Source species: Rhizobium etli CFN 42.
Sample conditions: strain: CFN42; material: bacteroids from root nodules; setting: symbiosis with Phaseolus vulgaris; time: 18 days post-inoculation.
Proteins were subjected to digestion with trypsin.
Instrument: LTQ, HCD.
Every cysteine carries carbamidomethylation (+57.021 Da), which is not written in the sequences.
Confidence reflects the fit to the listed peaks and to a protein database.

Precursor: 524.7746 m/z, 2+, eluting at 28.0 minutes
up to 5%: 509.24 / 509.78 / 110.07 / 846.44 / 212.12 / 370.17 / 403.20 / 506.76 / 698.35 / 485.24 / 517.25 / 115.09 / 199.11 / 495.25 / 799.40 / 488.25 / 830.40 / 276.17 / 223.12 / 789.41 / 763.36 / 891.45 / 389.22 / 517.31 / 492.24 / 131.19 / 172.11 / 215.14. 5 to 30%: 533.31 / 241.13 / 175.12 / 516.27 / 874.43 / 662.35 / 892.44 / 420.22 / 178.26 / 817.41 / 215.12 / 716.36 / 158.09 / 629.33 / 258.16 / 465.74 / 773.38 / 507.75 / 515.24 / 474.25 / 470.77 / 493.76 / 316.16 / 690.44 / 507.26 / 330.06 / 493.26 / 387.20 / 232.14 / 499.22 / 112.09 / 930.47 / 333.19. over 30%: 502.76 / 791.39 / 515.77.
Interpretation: TREELSTGR [very strong]
Modified residues: none
Formula: C41H73N15O17
Calculated monoisotopic mass: 1047.5309 Da
Intensity explained: 61%
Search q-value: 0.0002
From protein: 1-acyl-sn-glycerol-3-phosphate acyltransferase protein (plsC, Q2K3N3)
Residues: 136-144
Measured neutral mass: 1047.535 Da
Peaks accounted for: [(791.39, "y7"), (515.77, "precursor-H2O++"), (533.31, "y5"), (241.13, "b2-NH3"), (175.12, "y1"), (516.27, "precursor-NH3++"), (874.43, "b8"), (662.35, "y6"), (420.22, "y4"), (817.41, "b7"), (215.12, "y2-NH3"), (716.36, "b6"), (158.09, "y1-NH3"), (629.33, "b5"), (258.16, "b2"), (465.74, "y8-NH3++"), (773.38, "y7-H2O"), (474.25, "y8++"), (316.16, "y3-NH3"), (387.20, "b3"), (232.14, "y2"), (499.22, "b4-NH3"), (112.09, "Imm-R-NH3"), (930.47, "y8-NH3"), (333.19, "y3"), (846.44, "a8"), (370.17, "b3-NH3"), (403.20, "y4-NH3"), (698.35, "b6-H2O"), (799.40, "b7-H2O"), (789.41, "a7")]